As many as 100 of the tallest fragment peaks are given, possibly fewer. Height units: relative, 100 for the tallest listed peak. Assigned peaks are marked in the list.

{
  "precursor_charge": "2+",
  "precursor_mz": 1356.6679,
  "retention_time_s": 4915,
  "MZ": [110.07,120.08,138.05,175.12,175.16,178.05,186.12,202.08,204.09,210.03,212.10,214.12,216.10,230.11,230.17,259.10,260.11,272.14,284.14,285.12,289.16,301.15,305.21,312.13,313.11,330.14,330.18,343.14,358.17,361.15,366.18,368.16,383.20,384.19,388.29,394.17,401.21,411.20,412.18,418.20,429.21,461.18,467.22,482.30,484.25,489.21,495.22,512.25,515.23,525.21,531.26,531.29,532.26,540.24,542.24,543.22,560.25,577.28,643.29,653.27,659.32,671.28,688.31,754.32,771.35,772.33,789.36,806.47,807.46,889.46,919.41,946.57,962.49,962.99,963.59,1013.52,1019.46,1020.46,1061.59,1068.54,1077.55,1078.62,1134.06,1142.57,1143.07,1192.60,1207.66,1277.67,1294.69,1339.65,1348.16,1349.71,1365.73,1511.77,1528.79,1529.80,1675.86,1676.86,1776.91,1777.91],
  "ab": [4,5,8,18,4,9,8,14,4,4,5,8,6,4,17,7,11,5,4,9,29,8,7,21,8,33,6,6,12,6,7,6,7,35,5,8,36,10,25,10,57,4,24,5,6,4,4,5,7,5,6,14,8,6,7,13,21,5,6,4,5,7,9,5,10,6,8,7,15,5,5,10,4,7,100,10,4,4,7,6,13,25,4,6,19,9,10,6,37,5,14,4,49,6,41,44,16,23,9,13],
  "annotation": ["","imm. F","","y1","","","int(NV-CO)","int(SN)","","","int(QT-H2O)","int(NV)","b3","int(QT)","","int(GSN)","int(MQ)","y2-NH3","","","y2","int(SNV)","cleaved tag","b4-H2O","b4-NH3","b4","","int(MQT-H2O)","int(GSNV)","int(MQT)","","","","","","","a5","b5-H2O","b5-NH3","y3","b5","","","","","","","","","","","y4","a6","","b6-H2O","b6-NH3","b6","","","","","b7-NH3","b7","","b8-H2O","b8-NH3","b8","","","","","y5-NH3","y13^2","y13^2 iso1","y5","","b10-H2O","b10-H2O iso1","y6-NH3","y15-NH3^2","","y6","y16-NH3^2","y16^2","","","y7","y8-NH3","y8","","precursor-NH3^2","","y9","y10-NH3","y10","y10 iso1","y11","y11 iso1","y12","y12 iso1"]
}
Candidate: AGSNVMQTFTFYASEDK(tmtpro)LENR
Confidence in the match: 99%
Formula: C112[13C]7H183N29[15N]2O39S | Explained intensity: 73% | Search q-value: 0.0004 | Measured neutral mass: 2711.321 Da | Residues whose order the peaks leave open: A1-S3

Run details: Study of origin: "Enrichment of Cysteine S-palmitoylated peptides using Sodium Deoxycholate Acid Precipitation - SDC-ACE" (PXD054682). Organisms in this study: Acyrthosiphon pisum and Mus musculus. Sample details: material: tissue membrane protein fraction (pooled TMT mix of six tissues); tmt channels: kidney, heart, brain, liver, brown adipose tissue, white adipose tissue (2 replicates each), tissue mixture; extract: SDC-ACE enriched de-palmitoylated peptides; method: TMTpro labelling, high pH RP fractionation, Orbitrap Exploris 480, HCD; fraction: high pH fraction 05. Enzyme used for proteolysis: trypsin. The experiment used HCD for fragmentation.